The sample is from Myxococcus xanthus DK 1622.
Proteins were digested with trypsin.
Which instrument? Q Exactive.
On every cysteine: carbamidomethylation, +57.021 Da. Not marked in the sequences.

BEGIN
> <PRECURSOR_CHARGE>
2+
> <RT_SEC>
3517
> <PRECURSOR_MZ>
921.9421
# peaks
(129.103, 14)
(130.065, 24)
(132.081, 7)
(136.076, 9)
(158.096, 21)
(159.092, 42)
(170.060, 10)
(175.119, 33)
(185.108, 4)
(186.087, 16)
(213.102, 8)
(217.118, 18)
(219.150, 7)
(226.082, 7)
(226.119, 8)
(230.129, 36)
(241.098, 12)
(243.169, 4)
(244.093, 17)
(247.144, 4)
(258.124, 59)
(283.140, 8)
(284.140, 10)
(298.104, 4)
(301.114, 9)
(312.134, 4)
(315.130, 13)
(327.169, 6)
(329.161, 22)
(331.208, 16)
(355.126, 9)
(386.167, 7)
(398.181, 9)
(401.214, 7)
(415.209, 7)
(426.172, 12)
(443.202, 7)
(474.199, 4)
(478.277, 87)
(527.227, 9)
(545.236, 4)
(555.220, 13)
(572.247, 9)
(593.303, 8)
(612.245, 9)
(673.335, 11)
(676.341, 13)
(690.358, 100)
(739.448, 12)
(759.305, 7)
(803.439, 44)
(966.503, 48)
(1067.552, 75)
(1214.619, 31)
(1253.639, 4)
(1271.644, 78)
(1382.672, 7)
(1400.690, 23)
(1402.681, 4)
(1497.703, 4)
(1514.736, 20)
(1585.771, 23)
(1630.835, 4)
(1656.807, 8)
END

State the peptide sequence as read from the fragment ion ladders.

Precursor m/z 921.9421 at 2+ works out to 1841.870 Da neutral mass.

y series | from C-terminus | start H2O + H+ (19.018):
y1 175.119: +156.101 = R
y ion 331.208: +156.089 = perhaps R, or G + V (order unknown)
y ion 478.277: +147.069 = F
y ion 593.303: +115.026 = D
y ion 690.358: +97.055 = P
y ion 803.439: +113.081 = L/I
y ion 966.503: +163.064 = Y
y ion 1067.552: +101.049 = T
y ion 1214.619: +147.067 = F
y ion 1271.644: +57.025 = G
y ion 1400.690: +129.046 = E
y ion 1514.736: +114.046 = N
y ion 1585.771: +71.035 = A
y ion 1656.807: +71.036 = A
From the end of the y ladder to the whole peptide (MH+): 186.07 = W

Reading from the N-terminal end, the b series starts at a proton (1.007):
b2 258.124: +257.117 = perhaps A + W, or E + Q (order unknown)
b3 329.161: +71.037 = A
b4 443.202: +114.041 = N
b5 572.247: +129.045 = E

Partial sequence: WAANEGFTYLPDF[156.089 Da]R. L is written for L/I.

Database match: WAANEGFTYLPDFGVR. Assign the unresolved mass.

156.089: GV, 156.090 by calculation
Calculated mass 1841.874 Da; observed 1841.870 Da.

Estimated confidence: confident
Fragment assignments:
690.358,y6
478.277,y4
1271.644,y11
1067.552,y9
258.124,b2
966.503,y8
803.439,y7
159.092,immonium W
230.129,a2
175.119,y1
1214.619,y10
1400.690,y12
1585.771,y14
329.161,b3
1514.736,y13
244.093,int NE
186.087,int AN
331.208,y3
315.130,int ANE
555.220,b5-NH3
426.172,b4-NH3
673.335,y6-NH3
572.247,b5
612.245,b6-NH3
301.114,int NEG
136.076,immonium Y
1656.807,y15
593.303,y5
1382.672,y12-H2O
226.082,int NE-H2O
386.167,int AANE
759.305,b7-NH3
415.209,a4
443.202,b4
1497.703,y13-NH3
1253.639,y11-H2O